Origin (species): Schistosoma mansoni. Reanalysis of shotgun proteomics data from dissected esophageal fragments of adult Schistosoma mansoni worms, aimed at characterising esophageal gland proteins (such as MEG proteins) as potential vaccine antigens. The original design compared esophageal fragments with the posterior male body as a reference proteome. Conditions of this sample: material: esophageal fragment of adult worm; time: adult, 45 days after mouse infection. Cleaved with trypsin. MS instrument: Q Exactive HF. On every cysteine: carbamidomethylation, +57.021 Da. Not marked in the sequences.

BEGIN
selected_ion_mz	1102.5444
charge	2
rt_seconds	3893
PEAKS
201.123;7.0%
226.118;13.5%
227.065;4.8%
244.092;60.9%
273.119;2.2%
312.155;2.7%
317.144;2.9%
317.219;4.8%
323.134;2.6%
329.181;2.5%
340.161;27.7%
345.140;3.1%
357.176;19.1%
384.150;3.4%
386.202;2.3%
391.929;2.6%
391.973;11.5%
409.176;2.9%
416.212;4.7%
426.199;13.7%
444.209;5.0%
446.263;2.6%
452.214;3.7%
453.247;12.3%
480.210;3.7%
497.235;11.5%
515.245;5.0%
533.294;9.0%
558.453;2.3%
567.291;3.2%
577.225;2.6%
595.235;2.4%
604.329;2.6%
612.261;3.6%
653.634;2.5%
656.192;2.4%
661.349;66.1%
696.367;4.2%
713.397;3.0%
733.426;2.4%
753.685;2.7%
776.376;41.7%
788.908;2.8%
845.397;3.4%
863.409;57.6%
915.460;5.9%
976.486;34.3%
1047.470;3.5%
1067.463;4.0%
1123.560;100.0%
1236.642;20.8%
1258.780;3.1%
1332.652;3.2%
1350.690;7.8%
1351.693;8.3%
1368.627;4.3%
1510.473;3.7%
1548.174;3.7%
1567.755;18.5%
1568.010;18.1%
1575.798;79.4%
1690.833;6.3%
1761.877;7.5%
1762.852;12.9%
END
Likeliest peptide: DQLSANPQNIFLSN(+0.98)GASEAVK
Probability: 99%
PTMs: deamidation on N14 | Calculated mass: 2203.0757 Da | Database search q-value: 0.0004 | Observed mass: 2203.074 Da | Stretches of unproven order: D1-Q2, P7-Q8, A19-K21
Peak identities: 201.123 (internal LS), 226.118 (internal PQ), 227.065 (b2-NH3), 244.092 (b2), 273.119 (internal SAN), 317.219 (y3), 329.181 (a3), 340.161 (internal NPQ), 345.140 (internal GASE), 357.176 (b3), 386.202 (internal LSAN), 416.212 (a4), 426.199 (b4-H2O), 444.209 (b4), 446.263 (y4), 453.247 (internal PQNI), 497.235 (b5-H2O), 515.245 (b5), 533.294 (y5), 604.329 (y6), 612.261 (b6-NH3), 661.349 (y7), 713.397 (internal PQNIFL), 776.376 (y8), 845.397 (y9-H2O), 863.409 (y9), 915.460 (y18-H2O++), 976.486 (y10), 1123.560 (y11), 1236.642 (y12), 1350.690 (y13), 1351.693 (y13 isotope), 1575.798 (y15)